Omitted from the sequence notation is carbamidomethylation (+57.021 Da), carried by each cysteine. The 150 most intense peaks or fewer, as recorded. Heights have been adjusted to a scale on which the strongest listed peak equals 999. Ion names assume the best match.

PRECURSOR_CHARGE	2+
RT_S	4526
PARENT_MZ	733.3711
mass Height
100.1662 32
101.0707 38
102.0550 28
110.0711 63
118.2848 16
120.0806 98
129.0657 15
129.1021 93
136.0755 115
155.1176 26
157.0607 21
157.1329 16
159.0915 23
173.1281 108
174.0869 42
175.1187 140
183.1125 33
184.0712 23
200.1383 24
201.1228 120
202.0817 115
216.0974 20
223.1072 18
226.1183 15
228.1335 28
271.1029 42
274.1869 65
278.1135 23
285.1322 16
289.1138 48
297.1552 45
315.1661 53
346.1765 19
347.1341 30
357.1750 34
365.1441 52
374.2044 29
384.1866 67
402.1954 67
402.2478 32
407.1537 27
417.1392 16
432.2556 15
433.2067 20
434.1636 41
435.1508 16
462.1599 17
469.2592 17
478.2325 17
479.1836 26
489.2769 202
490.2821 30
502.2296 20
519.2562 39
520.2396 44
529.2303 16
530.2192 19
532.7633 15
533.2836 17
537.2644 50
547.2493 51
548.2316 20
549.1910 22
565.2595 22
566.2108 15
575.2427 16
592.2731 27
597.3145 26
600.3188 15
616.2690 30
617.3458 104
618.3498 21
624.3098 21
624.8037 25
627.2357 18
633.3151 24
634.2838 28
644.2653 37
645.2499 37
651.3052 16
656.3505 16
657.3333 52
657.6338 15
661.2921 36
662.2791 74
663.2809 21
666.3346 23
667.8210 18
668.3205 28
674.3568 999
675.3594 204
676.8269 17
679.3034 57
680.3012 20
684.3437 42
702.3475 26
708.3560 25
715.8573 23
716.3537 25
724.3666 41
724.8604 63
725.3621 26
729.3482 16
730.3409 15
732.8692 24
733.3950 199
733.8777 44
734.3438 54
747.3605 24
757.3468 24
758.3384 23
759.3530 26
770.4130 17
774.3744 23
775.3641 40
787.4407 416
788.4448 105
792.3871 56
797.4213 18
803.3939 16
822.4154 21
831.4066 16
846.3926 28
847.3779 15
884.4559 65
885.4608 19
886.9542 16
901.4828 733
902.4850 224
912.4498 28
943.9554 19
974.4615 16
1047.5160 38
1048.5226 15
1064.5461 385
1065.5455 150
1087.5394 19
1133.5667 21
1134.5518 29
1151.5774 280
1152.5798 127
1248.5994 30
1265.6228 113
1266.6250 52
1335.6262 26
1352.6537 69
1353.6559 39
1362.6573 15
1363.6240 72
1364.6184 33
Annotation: 101.0707 [imm(Q)] | 136.0755 [imm(Y)] | 173.1281 [a2+] | 174.0869 [int. SN-CO] | 175.1187 [y1+] | 183.1125 [b2-H2O+] | 184.0712 [int. SN-H2O] | 200.1383 [int. NL-CO] | 201.1228 [b2+] | 202.0817 [int. SN] | 216.0974 [int. QS] | 228.1335 [int. NL] | 271.1029 [int. SNS-H2O] | 274.1869 [y2+] | 278.1135 [int. YN] | 289.1138 [int. SNS] | 297.1552 [b3-H2O+] | 315.1661 [b3+] | 347.1341 [int. NSY-H2O] | 365.1441 [int. NSY] | 374.2044 [a4+] | 384.1866 [b4-H2O+] | 402.1954 [b4+] | 402.2478 [y3+] | 478.2325 [int. SYNL] | 489.2769 [y4+] | 490.2821 [y4+ iso1] | 537.2644 [a5+] | 547.2493 [b5-H2O+] | 548.2316 [b5-NH3+] | 565.2595 [b5+] | 624.3098 [y11-H2O++] | 624.8037 [y11-NH3++] | 633.3151 [y11++] | 651.3052 [a6+] | 656.3505 [y6-H2O+] | 657.3333 [y6-NH3+] | 661.2921 [b6-H2O+] | 662.2791 [b6-NH3+] | 663.2809 [b6-NH3+ iso1] | 667.8210 [y12-H2O++] | 668.3205 [y12-NH3++] | 674.3568 [y6+] | 675.3594 [y6+ iso1] | 676.8269 [y12++] | 679.3034 [b6+] | 680.3012 [b6+ iso1] | 724.3666 [precursor-H2O++] | 724.8604 [precursor-NH3++] | 725.3621 [precursor-NH3++ iso1] | 770.4130 [y7-NH3+] | 774.3744 [b7-H2O+] | 775.3641 [b7-NH3+] | 787.4407 [y7+] | 788.4448 [y7+ iso1] | 792.3871 [b7+] | 884.4559 [y8-NH3+] | 885.4608 [y8-NH3+ iso1] | 901.4828 [y8+] | 902.4850 [y8+ iso1] | 1047.5160 [y9-NH3+] | 1048.5226 [y9-NH3+ iso1] | 1064.5461 [y9+] | 1065.5455 [y9+ iso1] | 1133.5667 [y10-H2O+] | 1134.5518 [y10-NH3+] | 1151.5774 [y10+] | 1152.5798 [y10+ iso1] | 1248.5994 [y11-NH3+] | 1265.6228 [y11+] | 1266.6250 [y11+ iso1] | 1335.6262 [y12-NH3+] | 1352.6537 [y12+] | 1353.6559 [y12+ iso1]
Likeliest peptide: LSNSYNLGQSQVR 99%
Theoretical neutral mass: 1464.7321 Da; Precursor error: -3.0 ppm; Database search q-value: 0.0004; Specificity: one end was not made by the enzyme; Stretches of unproven order: G8-Q9

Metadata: Recorded for this sample: material: tempeh; extract: SDS lysate, S-Trap tryptic peptides. The proteins had been digested by trypsin. Fragmentation was carried out by HCD, with Orbitrap Exploris 480 as the instrument.